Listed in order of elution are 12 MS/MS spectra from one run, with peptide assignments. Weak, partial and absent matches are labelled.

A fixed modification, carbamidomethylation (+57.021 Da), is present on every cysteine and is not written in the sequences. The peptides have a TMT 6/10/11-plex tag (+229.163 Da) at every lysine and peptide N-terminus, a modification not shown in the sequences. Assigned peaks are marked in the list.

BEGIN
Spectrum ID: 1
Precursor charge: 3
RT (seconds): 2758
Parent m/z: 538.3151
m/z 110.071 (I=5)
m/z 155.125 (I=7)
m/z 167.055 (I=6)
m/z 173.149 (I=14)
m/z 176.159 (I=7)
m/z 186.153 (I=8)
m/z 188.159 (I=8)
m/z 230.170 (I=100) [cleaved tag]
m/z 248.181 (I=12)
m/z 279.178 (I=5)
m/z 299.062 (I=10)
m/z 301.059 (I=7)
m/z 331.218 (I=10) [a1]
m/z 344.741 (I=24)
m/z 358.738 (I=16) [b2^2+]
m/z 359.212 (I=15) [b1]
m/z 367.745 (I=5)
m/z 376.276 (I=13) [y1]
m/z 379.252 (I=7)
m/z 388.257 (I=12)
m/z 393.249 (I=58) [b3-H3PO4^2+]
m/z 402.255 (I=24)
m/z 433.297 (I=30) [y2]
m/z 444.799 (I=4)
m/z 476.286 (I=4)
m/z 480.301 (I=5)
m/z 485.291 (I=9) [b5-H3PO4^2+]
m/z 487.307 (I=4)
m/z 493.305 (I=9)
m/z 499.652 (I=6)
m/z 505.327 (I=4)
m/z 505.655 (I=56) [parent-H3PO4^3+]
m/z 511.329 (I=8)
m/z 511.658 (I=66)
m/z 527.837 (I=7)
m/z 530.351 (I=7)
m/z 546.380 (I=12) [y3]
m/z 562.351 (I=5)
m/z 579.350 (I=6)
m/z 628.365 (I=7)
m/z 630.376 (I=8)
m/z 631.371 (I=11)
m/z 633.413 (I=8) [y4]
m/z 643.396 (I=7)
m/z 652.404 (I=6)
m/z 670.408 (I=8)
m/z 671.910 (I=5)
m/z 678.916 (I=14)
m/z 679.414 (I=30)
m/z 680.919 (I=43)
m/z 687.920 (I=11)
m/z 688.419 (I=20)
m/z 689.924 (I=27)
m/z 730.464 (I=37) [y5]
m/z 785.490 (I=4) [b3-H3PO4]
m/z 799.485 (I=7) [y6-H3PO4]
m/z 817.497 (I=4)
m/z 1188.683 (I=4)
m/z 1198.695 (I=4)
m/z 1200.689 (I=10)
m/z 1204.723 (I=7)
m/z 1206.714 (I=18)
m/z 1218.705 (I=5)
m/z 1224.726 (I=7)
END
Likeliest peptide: EKS(+79.97)PSLGK
Confidence: 0.99

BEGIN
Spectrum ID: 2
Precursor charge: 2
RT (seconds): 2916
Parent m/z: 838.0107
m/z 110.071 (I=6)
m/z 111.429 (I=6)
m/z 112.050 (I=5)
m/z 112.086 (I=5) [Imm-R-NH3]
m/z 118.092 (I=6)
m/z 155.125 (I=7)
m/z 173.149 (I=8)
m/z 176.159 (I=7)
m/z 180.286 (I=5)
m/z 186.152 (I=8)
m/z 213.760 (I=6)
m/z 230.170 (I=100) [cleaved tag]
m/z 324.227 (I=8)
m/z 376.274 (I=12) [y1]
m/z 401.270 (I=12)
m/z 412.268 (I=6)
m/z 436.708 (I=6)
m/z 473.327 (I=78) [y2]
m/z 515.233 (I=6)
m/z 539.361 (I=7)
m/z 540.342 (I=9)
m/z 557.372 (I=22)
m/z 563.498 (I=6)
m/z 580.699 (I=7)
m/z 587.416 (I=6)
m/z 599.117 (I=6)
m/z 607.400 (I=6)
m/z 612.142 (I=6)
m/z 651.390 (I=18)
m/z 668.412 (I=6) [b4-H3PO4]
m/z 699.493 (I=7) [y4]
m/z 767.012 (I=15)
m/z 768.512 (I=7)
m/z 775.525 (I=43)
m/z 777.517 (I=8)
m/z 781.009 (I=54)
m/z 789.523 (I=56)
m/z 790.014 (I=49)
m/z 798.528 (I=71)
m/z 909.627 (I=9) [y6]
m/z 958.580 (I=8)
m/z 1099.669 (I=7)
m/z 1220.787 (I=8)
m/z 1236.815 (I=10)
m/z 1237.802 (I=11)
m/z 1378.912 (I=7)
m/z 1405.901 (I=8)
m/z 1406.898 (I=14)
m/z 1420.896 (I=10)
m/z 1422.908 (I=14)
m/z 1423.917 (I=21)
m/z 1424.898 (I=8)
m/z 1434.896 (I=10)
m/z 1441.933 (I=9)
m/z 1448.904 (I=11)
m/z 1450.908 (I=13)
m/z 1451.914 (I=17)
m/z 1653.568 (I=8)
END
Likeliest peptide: GRRS(+79.97)PILLPK
Confidence: 0.90

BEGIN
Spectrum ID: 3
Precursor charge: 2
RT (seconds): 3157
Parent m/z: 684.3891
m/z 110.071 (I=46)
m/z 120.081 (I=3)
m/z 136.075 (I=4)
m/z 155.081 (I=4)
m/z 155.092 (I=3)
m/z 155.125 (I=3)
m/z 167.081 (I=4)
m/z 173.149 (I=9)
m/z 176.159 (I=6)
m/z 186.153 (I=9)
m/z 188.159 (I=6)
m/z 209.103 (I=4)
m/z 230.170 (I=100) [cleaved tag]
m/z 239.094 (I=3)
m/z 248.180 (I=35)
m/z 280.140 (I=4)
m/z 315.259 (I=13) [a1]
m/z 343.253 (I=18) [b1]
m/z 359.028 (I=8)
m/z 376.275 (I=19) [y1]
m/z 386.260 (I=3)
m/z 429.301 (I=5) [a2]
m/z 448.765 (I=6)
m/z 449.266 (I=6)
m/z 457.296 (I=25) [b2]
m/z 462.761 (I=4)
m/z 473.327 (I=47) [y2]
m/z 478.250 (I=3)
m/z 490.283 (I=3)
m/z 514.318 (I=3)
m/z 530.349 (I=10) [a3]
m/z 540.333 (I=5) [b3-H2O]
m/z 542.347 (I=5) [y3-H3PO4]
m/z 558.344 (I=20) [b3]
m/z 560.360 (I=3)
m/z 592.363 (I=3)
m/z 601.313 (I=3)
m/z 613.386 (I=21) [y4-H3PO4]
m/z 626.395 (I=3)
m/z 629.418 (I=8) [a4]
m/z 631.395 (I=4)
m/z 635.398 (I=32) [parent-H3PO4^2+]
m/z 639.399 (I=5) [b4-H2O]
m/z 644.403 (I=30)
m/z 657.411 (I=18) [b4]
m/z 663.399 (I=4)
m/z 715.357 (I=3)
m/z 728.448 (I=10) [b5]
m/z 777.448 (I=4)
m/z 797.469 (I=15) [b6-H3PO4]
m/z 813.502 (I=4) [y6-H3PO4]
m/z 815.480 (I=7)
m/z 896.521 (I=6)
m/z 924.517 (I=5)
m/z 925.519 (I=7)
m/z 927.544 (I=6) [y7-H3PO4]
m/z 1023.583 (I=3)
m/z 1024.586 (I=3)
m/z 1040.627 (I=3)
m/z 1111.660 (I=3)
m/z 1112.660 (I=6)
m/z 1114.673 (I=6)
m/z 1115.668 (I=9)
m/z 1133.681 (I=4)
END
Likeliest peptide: LNTVAS(+79.97)PK
Confidence: 0.99

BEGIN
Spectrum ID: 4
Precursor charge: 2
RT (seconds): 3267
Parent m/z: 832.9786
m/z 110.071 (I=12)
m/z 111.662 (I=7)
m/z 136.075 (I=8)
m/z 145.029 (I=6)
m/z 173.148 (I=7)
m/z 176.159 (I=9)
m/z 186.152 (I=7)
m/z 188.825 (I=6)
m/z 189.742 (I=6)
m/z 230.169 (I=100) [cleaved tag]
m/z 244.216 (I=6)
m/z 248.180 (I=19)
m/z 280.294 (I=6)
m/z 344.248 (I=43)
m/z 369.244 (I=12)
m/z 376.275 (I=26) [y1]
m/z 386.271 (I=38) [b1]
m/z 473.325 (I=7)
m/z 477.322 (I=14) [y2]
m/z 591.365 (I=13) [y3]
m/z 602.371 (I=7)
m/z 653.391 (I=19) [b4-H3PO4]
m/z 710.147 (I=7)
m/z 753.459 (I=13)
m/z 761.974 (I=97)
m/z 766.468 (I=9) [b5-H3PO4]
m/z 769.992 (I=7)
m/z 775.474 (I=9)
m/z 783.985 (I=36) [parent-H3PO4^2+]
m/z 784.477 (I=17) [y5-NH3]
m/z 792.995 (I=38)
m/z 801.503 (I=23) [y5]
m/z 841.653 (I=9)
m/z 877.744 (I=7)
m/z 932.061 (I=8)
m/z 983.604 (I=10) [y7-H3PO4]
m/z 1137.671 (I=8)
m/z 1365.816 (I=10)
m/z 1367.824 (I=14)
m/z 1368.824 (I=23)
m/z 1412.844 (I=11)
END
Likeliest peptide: RPTS(+79.97)LPLNTK
Confidence: 0.90
Other possibilities: RPT(+79.97)SLPLNTK (0.10)
The doubt is over which residue is modified.

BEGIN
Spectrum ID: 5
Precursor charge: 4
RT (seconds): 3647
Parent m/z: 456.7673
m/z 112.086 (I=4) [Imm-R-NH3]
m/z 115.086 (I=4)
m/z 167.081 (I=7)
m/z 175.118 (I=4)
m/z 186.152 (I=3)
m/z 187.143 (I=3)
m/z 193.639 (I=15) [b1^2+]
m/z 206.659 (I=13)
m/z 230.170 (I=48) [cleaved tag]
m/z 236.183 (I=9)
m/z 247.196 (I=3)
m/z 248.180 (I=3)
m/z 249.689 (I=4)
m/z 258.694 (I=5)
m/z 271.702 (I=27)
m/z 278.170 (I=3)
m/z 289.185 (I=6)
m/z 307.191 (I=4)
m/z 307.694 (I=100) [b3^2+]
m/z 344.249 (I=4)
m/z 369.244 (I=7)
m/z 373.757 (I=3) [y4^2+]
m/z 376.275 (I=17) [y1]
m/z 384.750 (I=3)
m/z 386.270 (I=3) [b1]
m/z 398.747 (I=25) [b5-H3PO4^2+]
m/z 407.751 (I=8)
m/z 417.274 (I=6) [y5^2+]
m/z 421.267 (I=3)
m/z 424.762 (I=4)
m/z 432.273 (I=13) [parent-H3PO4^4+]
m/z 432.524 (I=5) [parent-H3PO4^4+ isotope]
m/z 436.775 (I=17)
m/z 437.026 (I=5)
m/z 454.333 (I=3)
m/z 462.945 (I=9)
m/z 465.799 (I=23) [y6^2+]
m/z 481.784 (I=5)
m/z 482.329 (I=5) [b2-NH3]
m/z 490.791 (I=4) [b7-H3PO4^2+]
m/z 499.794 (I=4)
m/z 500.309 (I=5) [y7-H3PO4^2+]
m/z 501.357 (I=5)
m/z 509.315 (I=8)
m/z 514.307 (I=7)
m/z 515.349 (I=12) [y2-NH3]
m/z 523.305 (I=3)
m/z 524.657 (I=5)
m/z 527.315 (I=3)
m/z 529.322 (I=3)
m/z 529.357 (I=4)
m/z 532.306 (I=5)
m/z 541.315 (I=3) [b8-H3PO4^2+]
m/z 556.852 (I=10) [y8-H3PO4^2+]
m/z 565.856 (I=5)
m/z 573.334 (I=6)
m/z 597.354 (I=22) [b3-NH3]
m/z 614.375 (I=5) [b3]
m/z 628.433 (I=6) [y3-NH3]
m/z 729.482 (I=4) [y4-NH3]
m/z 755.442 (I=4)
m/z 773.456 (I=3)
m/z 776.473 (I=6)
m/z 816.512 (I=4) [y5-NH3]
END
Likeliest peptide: RIDIS(+79.97)PSTLRK
Confidence: 0.99

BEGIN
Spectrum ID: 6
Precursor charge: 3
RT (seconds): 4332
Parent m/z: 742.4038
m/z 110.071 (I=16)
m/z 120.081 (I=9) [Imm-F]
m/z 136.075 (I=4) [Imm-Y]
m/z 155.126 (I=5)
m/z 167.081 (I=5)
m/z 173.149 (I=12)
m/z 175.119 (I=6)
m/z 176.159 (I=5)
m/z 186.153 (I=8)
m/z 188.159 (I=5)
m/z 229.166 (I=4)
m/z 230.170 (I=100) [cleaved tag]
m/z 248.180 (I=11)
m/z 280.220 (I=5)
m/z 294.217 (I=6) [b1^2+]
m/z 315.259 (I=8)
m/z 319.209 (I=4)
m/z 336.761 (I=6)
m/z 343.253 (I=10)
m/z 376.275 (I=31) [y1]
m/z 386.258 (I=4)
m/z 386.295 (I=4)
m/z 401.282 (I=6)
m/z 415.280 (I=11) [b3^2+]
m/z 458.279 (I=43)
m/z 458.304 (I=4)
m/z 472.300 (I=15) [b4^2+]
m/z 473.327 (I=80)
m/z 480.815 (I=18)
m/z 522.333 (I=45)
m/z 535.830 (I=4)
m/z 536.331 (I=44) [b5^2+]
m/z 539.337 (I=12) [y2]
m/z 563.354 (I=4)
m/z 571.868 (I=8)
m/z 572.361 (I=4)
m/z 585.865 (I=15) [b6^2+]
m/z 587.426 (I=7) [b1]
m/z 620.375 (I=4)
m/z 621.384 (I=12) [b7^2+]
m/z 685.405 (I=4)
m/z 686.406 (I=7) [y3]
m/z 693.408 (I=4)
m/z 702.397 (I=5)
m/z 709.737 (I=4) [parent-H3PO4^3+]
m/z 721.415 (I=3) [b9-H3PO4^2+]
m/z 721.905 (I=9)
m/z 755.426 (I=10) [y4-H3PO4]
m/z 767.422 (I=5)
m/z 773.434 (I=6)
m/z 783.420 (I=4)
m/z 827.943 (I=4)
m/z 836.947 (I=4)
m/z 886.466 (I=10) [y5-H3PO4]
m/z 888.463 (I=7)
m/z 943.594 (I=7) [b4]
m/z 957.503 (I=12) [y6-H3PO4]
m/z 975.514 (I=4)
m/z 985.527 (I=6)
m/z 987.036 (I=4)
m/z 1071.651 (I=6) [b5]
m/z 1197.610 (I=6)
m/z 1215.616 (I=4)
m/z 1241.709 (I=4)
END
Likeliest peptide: KIENQVAMS(+79.97)FYK
Confidence: 0.99

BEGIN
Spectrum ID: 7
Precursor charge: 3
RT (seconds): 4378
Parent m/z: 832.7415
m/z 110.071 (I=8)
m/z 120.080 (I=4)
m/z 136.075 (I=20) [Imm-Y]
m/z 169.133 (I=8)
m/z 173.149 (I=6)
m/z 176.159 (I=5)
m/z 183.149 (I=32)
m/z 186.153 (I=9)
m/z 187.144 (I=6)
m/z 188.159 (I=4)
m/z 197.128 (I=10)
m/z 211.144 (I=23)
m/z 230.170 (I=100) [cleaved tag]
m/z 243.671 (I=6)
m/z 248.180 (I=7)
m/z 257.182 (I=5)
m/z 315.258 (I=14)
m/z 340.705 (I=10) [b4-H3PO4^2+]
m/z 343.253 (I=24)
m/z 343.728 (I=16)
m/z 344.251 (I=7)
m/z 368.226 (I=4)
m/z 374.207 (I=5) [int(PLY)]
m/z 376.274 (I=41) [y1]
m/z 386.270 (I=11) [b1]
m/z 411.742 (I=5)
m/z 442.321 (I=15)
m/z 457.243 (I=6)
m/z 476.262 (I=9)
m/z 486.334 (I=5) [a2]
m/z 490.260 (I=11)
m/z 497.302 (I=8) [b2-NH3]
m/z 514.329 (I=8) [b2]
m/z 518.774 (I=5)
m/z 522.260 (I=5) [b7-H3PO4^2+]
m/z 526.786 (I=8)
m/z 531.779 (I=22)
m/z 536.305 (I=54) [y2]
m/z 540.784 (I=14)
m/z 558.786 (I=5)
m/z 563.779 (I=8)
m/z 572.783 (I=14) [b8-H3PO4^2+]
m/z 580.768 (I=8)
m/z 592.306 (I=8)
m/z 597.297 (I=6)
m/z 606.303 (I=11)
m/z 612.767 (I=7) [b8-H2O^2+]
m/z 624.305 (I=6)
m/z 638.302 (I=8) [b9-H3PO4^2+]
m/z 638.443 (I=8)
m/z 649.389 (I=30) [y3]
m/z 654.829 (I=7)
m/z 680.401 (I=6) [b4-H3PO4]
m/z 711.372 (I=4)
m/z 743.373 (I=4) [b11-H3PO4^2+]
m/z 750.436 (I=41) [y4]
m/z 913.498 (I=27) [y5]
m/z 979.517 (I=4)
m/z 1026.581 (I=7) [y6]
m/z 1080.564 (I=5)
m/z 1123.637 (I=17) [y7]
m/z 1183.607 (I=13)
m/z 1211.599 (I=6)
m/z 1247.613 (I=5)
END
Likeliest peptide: RQPS(+79.97)M(+15.99)SETMPLYTLCK
Confidence: 0.90
Other possibilities: RQPSM(+15.99)S(+79.97)ETMPLYTLCK (0.05)
The doubt is over which residue is modified.

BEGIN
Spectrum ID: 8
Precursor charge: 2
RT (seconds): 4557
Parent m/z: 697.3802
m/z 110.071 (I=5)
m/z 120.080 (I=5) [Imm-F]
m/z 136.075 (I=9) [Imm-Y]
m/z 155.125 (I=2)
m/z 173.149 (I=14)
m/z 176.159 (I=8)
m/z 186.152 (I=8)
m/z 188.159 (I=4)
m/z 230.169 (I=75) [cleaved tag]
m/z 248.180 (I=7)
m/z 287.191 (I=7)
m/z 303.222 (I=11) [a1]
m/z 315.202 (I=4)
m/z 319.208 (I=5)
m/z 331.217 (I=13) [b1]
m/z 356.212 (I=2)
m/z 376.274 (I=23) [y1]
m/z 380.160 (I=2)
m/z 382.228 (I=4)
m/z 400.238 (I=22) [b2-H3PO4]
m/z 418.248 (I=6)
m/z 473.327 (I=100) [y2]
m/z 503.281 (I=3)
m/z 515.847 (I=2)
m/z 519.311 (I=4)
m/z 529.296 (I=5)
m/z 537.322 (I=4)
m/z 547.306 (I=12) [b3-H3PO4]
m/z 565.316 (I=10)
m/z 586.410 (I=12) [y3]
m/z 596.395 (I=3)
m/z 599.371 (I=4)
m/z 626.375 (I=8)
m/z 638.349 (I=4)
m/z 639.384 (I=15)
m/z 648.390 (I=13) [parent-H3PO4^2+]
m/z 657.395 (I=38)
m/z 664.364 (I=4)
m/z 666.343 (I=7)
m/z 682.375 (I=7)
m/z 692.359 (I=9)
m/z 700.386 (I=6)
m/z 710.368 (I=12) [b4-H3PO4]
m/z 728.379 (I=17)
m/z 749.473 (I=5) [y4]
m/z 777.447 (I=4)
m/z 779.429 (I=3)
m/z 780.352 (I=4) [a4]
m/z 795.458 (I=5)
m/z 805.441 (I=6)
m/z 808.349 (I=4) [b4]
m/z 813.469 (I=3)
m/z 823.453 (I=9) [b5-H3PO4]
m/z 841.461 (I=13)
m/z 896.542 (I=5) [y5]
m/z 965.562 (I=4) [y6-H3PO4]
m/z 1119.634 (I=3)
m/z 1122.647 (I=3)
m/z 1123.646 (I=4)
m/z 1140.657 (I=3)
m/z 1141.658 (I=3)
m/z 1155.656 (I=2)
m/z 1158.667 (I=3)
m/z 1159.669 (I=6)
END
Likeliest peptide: TS(+79.97)FYLPK
Confidence: 0.99

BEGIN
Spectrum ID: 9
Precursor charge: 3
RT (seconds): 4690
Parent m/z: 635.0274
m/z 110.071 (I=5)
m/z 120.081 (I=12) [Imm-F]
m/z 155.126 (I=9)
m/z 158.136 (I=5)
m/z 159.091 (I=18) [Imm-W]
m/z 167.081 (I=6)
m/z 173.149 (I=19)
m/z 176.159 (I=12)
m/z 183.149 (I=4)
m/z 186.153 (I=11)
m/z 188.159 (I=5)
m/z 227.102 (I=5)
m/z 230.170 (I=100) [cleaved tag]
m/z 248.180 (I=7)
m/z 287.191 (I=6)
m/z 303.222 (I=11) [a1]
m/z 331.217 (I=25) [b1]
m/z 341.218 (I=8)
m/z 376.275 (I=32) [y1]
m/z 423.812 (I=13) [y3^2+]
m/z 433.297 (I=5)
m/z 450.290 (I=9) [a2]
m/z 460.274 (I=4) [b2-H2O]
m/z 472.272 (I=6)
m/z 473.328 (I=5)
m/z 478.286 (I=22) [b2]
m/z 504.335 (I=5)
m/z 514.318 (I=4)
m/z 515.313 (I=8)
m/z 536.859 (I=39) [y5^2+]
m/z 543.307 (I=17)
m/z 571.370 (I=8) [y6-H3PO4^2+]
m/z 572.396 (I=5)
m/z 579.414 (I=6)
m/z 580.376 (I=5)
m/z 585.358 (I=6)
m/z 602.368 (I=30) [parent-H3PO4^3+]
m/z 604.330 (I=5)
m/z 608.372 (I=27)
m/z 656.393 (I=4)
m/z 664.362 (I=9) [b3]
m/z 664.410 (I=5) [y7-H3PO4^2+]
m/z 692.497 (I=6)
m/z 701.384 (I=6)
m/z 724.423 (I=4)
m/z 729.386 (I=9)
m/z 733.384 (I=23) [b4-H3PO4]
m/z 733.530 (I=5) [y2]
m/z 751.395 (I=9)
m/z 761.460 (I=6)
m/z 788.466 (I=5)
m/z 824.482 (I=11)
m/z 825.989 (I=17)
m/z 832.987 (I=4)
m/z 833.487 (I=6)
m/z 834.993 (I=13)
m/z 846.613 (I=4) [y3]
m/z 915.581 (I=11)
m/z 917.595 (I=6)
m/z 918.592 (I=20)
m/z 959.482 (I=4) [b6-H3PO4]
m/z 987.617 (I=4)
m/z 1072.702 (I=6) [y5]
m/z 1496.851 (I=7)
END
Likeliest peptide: TFWS(+79.97)PELKK
Confidence: 0.99

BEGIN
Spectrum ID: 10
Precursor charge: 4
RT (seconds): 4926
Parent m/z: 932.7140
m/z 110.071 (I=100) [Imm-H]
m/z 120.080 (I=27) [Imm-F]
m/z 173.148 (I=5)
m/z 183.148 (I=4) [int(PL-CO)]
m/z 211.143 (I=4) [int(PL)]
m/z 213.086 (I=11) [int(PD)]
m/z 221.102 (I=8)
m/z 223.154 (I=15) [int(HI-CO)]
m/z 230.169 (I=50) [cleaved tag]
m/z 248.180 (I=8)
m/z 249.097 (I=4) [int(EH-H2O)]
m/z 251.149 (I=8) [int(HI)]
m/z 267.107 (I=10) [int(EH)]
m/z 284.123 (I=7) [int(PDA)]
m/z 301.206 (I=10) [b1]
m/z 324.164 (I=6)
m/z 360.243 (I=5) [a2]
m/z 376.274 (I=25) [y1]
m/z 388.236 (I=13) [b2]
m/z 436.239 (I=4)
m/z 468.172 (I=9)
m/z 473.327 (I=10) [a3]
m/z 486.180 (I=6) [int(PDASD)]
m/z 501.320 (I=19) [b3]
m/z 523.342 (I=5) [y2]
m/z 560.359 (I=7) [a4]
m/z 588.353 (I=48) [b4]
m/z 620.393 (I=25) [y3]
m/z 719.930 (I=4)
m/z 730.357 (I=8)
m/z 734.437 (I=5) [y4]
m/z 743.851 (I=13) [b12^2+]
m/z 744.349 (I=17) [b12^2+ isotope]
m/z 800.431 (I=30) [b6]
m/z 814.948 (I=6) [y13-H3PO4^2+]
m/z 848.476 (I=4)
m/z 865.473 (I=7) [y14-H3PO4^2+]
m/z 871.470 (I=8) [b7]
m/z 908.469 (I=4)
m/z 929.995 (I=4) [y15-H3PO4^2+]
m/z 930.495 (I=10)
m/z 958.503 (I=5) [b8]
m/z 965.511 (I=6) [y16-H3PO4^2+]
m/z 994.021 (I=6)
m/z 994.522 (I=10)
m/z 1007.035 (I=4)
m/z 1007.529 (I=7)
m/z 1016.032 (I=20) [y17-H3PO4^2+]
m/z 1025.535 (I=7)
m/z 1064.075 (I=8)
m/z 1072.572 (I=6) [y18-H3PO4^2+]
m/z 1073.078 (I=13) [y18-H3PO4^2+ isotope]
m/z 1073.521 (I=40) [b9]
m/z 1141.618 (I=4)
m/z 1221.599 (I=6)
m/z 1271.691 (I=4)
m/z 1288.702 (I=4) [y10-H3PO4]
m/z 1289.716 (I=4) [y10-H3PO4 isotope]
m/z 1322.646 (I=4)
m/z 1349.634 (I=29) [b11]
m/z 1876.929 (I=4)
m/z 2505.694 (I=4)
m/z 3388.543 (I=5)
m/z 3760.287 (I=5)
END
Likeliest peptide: ASLSPDASDFEHITAETPSRPLSSTS(+79.97)NPFK
Confidence: 0.25
Other possibilities: ASLSPDASDFEHITAETPSRPLS(+79.97)STSNPFK (0.25); ASLSPDASDFEHITAETPSRPLSS(+79.97)TSNPFK (0.20); ASLSPDASDFEHITAETPSRPLSST(+79.97)SNPFK (0.15); anything else (0.15)
The doubt is over which residue is modified.

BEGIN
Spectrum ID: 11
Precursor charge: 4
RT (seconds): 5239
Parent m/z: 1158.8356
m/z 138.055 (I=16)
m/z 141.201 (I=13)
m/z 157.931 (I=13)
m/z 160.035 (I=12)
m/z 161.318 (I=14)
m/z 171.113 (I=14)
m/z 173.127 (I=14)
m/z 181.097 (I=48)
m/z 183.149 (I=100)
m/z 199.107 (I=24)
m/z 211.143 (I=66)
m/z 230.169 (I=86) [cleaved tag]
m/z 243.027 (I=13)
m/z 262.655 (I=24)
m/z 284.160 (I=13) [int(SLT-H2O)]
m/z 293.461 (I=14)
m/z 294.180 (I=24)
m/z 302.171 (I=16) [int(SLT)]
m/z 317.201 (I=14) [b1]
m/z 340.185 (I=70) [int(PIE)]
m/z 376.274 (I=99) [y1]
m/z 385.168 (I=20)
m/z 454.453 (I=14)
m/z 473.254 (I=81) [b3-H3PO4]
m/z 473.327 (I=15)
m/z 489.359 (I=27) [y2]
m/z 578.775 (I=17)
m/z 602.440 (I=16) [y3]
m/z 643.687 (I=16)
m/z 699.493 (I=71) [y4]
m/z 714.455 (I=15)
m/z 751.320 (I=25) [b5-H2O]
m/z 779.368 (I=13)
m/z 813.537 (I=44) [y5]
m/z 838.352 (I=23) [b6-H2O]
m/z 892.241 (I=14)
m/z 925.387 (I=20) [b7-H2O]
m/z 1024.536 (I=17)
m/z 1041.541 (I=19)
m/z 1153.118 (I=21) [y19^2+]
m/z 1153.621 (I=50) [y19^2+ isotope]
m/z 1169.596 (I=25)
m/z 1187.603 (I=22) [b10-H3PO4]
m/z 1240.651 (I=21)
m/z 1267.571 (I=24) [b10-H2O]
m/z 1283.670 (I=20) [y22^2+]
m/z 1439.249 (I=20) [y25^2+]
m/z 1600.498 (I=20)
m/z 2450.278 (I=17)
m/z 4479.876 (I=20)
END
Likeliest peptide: SSS(+79.97)PTSSLTQPIEMPTLSSSPTEERPTVGPGQQDNPLLK
Confidence: 0.70
Other possibilities: SS(+79.97)SPTSSLTQPIEMPTLSSSPTEERPTVGPGQQDNPLLK (0.20)
The doubt is over which residue is modified.

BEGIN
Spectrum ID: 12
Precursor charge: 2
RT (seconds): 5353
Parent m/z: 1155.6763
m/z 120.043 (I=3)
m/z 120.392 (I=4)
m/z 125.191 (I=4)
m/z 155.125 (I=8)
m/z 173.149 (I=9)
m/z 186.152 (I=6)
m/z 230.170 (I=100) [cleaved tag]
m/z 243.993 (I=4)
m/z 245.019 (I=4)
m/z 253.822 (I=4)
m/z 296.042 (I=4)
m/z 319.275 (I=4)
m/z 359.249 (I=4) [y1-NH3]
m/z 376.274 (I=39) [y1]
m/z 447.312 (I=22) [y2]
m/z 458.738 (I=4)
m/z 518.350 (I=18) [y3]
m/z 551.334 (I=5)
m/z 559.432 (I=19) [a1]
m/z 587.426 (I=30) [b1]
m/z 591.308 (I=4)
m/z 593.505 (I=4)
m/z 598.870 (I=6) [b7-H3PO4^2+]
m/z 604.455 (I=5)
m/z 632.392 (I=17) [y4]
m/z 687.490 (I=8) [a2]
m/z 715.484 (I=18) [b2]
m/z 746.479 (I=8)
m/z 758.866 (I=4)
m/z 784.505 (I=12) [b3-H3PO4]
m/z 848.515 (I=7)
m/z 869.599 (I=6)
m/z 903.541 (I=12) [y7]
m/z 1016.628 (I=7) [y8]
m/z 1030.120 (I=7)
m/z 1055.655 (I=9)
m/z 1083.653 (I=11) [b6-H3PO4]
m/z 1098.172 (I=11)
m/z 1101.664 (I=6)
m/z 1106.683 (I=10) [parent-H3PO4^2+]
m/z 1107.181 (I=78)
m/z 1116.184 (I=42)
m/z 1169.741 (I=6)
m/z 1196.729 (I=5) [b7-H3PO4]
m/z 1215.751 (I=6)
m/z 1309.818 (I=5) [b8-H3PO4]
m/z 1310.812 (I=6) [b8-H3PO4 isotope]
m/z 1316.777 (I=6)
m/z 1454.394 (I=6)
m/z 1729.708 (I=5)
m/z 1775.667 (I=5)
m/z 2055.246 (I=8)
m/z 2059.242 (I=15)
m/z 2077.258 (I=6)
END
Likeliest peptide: KQS(+79.97)LGELIGTLNAAK
Confidence: 0.99

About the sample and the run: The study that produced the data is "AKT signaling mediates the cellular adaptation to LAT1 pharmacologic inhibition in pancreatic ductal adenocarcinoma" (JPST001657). Taxon: Homo sapiens. The peptides come from proteins digested with trypsin. Source instrument: Q Exactive.